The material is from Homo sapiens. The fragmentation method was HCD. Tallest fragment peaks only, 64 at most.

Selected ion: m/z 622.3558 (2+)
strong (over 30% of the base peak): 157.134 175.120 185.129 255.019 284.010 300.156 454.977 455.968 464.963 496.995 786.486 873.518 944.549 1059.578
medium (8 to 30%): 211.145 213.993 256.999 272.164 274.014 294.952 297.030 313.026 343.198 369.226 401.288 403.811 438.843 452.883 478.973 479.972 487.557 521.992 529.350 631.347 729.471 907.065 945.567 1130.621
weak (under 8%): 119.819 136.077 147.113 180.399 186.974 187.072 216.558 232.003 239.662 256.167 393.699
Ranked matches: {"LADASGSIQLLR": "99%"}
Error: +3.1 ppm
Bonds covered: 9 of 11
Taxon: Homo sapiens
Neutral mass: 1242.697 Da
Assigned peaks: a2 = 157.134, y1 = 175.120, b2 = 185.129, int. AD = 187.072, a3 = 272.164, b3 = 300.156, y3 = 401.288, y4 = 529.350, y6 = 729.471, y7 = 786.486, y8 = 873.518, y9 = 944.549, y10 = 1059.578, y11 = 1130.621